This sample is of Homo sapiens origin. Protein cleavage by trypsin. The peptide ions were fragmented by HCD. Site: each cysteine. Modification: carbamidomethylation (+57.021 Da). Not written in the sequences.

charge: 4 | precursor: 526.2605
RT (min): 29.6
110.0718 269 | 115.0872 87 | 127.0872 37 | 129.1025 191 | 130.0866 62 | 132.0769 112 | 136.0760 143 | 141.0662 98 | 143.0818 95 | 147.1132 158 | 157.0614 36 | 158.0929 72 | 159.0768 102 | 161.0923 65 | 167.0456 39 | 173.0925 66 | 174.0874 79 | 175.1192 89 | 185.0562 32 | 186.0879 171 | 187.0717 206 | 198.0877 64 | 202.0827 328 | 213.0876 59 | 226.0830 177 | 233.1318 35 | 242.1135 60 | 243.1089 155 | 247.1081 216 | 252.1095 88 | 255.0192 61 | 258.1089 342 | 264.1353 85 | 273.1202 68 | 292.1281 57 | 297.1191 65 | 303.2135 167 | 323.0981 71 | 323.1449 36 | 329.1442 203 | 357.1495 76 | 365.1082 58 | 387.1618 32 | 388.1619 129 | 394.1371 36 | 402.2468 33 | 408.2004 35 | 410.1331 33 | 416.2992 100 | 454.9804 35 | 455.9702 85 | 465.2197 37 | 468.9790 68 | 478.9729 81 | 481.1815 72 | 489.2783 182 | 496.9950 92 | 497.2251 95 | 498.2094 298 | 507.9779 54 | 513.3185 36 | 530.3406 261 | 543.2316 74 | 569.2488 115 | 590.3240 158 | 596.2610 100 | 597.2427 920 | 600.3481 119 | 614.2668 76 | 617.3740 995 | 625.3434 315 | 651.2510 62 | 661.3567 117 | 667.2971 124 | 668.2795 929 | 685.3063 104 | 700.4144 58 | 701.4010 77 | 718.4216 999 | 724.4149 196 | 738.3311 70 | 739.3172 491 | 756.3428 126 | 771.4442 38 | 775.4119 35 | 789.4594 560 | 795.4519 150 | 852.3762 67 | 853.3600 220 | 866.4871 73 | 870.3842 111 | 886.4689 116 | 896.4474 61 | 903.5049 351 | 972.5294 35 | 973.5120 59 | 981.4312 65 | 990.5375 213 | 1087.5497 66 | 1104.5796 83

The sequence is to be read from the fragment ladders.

Precursor m/z = 526.2605, charge = 4+, neutral mass = 2101.013 Da.

y ladder (C-terminus first), start = water + proton (19.018):
y1 147.1132: +128.0954 = K
y2 303.2135: +156.1003 = R
y3 416.2992: +113.0857 = L/I
y4 530.3406: +114.0414 = N
y5 617.3740: +87.0334 = S
y6 718.4216: +101.0476 = T
y7 789.4594: +71.0378 = A
y8 903.5049: +114.0455 = N
y9 990.5375: +87.0326 = S
y10 1104.5796: +114.0421 = N
MH+ exceeds the last y ion by 997.44, corresponding to an unassigned stretch

Start at 1.007 (a proton) and follow the b series from the N-terminus:
b2 292.1281: +291.1208 = possibly Q + Y (order not shown)
b4 543.2316: +251.1035 = possibly H + N (order not shown)
b5 614.2668: +71.0352 = A
b6 685.3063: +71.0395 = A
b7 756.3428: +71.0365 = A
b8 870.3842: +114.0414 = N

The complement of y 1104.5796 lies 128.06 from b 870.3842: Q

These steps get as far as (291.1208 Da)(251.1035 Da)AAANQNSNATSNLRK, leaving the gaps open. Each L may be isoleucine.

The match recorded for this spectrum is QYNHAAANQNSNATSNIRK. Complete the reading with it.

The gap of 291.1208 is QY, calculated 291.122.
The gap of 251.1035 is NH, calculated 251.102.
Total: 2101.005 Da calculated, 2101.013 Da from the precursor.

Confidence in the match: very strong
Peak annotations:
imm H 110.0718
int. AA-28 115.0872
y1-18 129.1025
y1-17 130.0866
imm Y 136.0760
int. AA 143.0818
y1 147.1132
int. AN-28 158.0929
int. AT 173.0925
int. NS-28 174.0874
int. AN 186.0879
int. NS 202.0827
int. NQ 243.1089
int. NH 252.1095
a2 264.1353
int. SNA 273.1202
b2 292.1281
y2 303.2135
int. NHA 323.1449
int. NQN 357.1495
int. NSNA 387.1618
b3-18 388.1619
y3 416.2992
y4-17 513.3185
y4 530.3406
b4 543.2316
b5-18 596.2610
b5-17 597.2427
y5-17 600.3481
b5 614.2668
y5 617.3740
b6-18 667.2971
b6-17 668.2795
b6 685.3063
y6-18 700.4144
y6-17 701.4010
y6 718.4216
b7-18 738.3311
b7-17 739.3172
b7 756.3428
y7-18 771.4442
y7 789.4594
b8-18 852.3762
b8-17 853.3600
b8 870.3842
y8-17 886.4689
y8 903.5049
y9-18 972.5294
y9-17 973.5120
y9 990.5375
y10-17 1087.5497
y10 1104.5796